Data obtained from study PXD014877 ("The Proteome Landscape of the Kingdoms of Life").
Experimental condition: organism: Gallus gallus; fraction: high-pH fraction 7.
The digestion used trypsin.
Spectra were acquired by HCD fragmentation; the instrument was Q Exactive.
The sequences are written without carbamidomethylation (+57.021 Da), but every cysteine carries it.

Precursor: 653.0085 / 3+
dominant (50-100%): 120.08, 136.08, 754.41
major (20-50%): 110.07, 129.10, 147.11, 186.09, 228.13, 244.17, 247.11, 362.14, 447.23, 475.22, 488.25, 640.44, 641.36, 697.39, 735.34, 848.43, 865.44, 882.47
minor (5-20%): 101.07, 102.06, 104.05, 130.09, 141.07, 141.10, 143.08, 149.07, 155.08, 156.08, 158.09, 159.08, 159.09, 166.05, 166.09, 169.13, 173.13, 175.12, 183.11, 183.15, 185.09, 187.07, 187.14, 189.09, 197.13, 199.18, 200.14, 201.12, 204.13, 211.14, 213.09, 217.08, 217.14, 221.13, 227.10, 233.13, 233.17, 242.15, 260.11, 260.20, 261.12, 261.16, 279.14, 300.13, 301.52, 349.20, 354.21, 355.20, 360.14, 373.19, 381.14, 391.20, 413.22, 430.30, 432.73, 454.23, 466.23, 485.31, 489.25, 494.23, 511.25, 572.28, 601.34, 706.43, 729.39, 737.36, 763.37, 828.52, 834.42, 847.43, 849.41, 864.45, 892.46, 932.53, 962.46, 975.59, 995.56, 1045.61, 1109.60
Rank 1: VM[Oxidation]DIPYLNLQGPDLQPK
Probability correct: 0.99
Not ruled out: none close
PTMs: oxidation on M2
Molecular formula: C88H141N21O27S
Calculated mass: 1956.0026 Da
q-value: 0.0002
Stretches of unproven order: V1-M2, P12-D13, L14-Q15
What each peak is:
101.07: Q immonium
104.05: M immonium
129.10: y1-18
130.09: y1-17
136.08: Y immonium
147.11: y1
183.11: b2-64
244.17: y2
247.11: b2
349.20: y6^2
354.21: y3-18
355.20: y3-17
362.14: b3
391.20: internal YLN
413.22: internal NLQG
432.73: y8-18^2
447.23: a4
454.23: internal PDLQ
475.22: b4
485.31: y4
488.25: internal PYLN
572.28: b5
601.34: internal PYLNL
697.39: y6
729.39: internal PYLNLQ
735.34: b6
754.41: y7
848.43: b7
864.45: y8-18
865.44: y8-17
882.47: y8
962.46: b8
995.56: y9
1109.60: y10